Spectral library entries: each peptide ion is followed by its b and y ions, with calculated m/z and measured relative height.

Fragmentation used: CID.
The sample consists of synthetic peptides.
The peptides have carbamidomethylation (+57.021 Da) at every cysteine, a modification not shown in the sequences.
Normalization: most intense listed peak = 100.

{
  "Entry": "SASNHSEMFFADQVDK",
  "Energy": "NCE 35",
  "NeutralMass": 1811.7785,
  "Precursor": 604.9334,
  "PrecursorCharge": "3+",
  "mz": [245.137, 262.140, 338.169, 357.146, 361.208, 411.703, 422.666, 485.237, 489.267, 496.201, 497.210, 550.758, 569.735, 584.242, 615.279, 658.795, 662.767, 675.331, 713.285, 727.324, 776.330, 784.346, 822.399, 827.862, 833.844, 844.325, 863.380, 969.468, 991.394, 1100.508, 1138.462],
  "h": [1, 12, 4, 2, 9, 46, 7, 32, 16, 54, 5, 9, 54, 6, 1, 2, 11, 100, 9, 16, 38, 3, 69, 38, 48, 26, 5, 12, 29, 1, 3],
  "label": ["y4++", "y2+", "y6++", "b7++", "y3+", "y7++", "b8++", "y8++", "y4+", "b9++", "b5+", "y9++", "b10++", "b6+", "y10++", "y11++", "b12++", "y6+", "b7+", "y12++", "b14++", "y13++", "y7+", "y14++", "b15++", "b8+", "y15++", "y8+", "b9+", "y9+", "b10+"]
}

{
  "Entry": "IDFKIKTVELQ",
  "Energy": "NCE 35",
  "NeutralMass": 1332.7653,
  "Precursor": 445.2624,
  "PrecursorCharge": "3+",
  "mz": [147.076, 229.118, 260.160, 309.186, 359.211, 373.234, 376.187, 389.203, 423.758, 473.292, 479.800, 488.271, 504.282, 537.813, 553.334, 589.319, 594.355, 610.848, 617.366, 717.414, 745.461, 830.498, 846.508, 1074.619],
  "h": [23, 25, 9, 2, 3, 14, 4, 11, 20, 6, 5, 9, 5, 28, 99, 3, 89, 100, 8, 3, 2, 2, 3, 4],
  "label": ["y1+", "b2+", "y2+", "b5++", "y6++", "b6++", "b3+", "y3+", "b7++", "b8++", "y8++", "y4+", "b4+", "b9++", "y9++", "y5+", "b10++", "y10++", "b5+", "y6+", "b6+", "y7+", "b7+", "b9+"]
}

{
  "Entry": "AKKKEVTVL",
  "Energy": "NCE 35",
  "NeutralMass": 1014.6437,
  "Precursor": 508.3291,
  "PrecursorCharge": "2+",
  "mz": [200.139, 228.668, 231.170, 328.234, 342.724, 344.716, 393.248, 431.286, 442.782, 456.329, 472.811, 585.372, 684.440, 688.424, 785.488, 816.519, 884.556],
  "h": [5, 1, 3, 2, 2, 9, 6, 4, 100, 4, 5, 2, 10, 5, 7, 16, 3],
  "label": ["b2+", "b4++", "y2+", "b3+", "b6++", "y6++", "b7++", "y4+", "b8++", "b4+", "y8++", "b5+", "b6+", "y6+", "b7+", "y7+", "b8+"]
}

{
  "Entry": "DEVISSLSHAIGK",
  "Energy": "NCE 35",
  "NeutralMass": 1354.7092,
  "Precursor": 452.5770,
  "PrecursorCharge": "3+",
  "mz": [245.077, 344.145, 363.219, 406.735, 506.793, 556.327, 612.346],
  "h": [21, 13, 2, 4, 67, 100, 3],
  "label": ["b2+", "b3+", "y7++", "y8++", "y10++", "y11++", "y6+"]
}

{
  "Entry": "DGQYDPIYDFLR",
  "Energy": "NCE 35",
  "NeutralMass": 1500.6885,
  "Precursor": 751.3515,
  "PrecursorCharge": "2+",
  "mz": [288.203, 301.114, 435.271, 464.178, 550.298, 579.205, 665.327, 693.838, 713.362, 789.341, 826.446, 923.499, 952.405, 1038.526, 1067.432, 1201.589, 1214.500, 1327.584],
  "h": [2, 14, 6, 14, 16, 37, 6, 2, 17, 10, 2, 100, 11, 52, 4, 36, 3, 5],
  "label": ["y2+", "b3+", "y3+", "b4+", "y4+", "b5+", "y10++", "y11++", "y5+", "b7+", "y6+", "y7+", "b8+", "y8+", "b9+", "y9+", "b10+", "b11+"]
}

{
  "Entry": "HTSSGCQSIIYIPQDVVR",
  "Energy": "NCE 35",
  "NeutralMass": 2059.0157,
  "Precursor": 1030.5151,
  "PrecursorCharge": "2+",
  "mz": [373.256, 488.283, 616.341, 713.394, 715.904, 758.289, 826.478, 845.321, 867.946, 911.462, 958.405, 989.541, 1071.489, 1102.625, 1215.710, 1234.552, 1302.742, 1347.636, 1430.800, 1590.831, 1647.852, 1687.774, 1734.884, 1821.916, 1885.911],
  "h": [5, 1, 1, 100, 4, 3, 21, 2, 2, 2, 12, 32, 18, 24, 6, 17, 8, 66, 2, 2, 2, 3, 2, 9, 2],
  "label": ["y3+", "y4+", "y5+", "y6+", "y12++", "b7+", "y7+", "b8+", "y15++", "y16++", "b9+", "y8+", "b10+", "y9+", "y10+", "b11+", "y11+", "b12+", "y12+", "y13+", "y14+", "b15+", "y15+", "y16+", "b17+"]
}

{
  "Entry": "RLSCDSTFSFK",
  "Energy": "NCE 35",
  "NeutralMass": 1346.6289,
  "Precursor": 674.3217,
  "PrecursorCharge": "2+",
  "mz": [270.192, 294.181, 357.224, 358.684, 381.213, 410.685, 416.198, 484.219, 517.255, 527.735, 528.282, 539.729, 596.271, 601.269, 629.329, 632.282, 716.361, 719.314, 820.362, 831.388, 967.430, 991.419, 1054.462, 1078.451, 1191.535, 1201.531],
  "h": [2, 30, 2, 4, 34, 2, 2, 1, 5, 13, 15, 6, 2, 2, 16, 100, 78, 8, 32, 3, 63, 2, 56, 8, 10, 71],
  "label": ["b2+", "y2+", "b3+", "y6++", "y3+", "b7++", "y7++", "b8++", "b4+", "b9++", "y4+", "y9++", "y10++", "b10++", "y5+", "b5+", "y6+", "b6+", "b7+", "y7+", "b8+", "y8+", "b9+", "y9+", "y10+", "b10+"]
}

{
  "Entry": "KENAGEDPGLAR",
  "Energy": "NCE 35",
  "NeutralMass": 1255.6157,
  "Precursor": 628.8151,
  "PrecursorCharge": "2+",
  "mz": [258.145, 315.148, 372.188, 443.225, 500.246, 513.314, 541.759, 564.768, 744.316, 757.384, 814.405, 885.442, 999.485, 1128.528],
  "h": [2, 1, 3, 2, 3, 100, 2, 4, 68, 2, 8, 4, 9, 6],
  "label": ["b2+", "b6++", "b3+", "b4+", "b5+", "y5+", "b11++", "y11++", "b7+", "y7+", "y8+", "y9+", "y10+", "y11+"]
}

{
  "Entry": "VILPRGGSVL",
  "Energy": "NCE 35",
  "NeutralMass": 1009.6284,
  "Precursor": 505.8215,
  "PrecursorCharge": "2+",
  "mz": [213.160, 326.244, 343.203, 375.224, 390.740, 399.745, 432.245, 440.274, 456.287, 579.398, 588.346, 685.399, 693.441, 780.473, 798.483, 879.541, 911.567],
  "h": [43, 24, 2, 2, 4, 65, 3, 21, 5, 2, 2, 100, 2, 4, 86, 13, 2],
  "label": ["b2+", "b3+", "y7++", "y4+", "b8++", "y8++", "y5+", "b9++", "y9++", "b5+", "y6+", "y7+", "b7+", "b8+", "y8+", "b9+", "y9+"]
}

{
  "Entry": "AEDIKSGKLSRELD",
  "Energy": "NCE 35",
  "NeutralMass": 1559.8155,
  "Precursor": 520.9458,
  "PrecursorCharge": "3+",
  "mz": [201.087, 310.156, 316.114, 366.698, 429.198, 459.256, 471.766, 502.772, 515.282, 532.273, 557.293, 566.820, 593.333, 619.305, 623.362, 644.325, 657.854, 680.875, 701.346, 714.396, 732.389, 745.396, 829.441, 1004.537],
  "h": [13, 1, 10, 5, 3, 3, 7, 41, 5, 2, 4, 16, 2, 20, 27, 1, 5, 100, 2, 12, 15, 21, 4, 3],
  "label": ["b2+", "y5++", "b3+", "y6++", "b4+", "y8++", "b9++", "y9++", "b10++", "y4+", "b5+", "y10++", "b11++", "y5+", "y11++", "b6+", "b12++", "y12++", "b7+", "b13++", "y6+", "y13++", "b8+", "y9+"]
}

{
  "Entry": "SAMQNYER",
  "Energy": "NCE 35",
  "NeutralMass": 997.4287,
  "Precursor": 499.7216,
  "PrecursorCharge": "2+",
  "mz": [159.076, 175.119, 290.117, 304.162, 418.175, 420.687, 456.206, 467.225, 532.218, 581.268, 695.282, 709.326, 824.324, 840.367],
  "h": [3, 4, 4, 10, 7, 100, 4, 10, 4, 27, 2, 35, 4, 23],
  "label": ["b2+", "y1+", "b3+", "y2+", "b4+", "y6++", "y7++", "y3+", "b5+", "y4+", "b6+", "y5+", "b7+", "y6+"]
}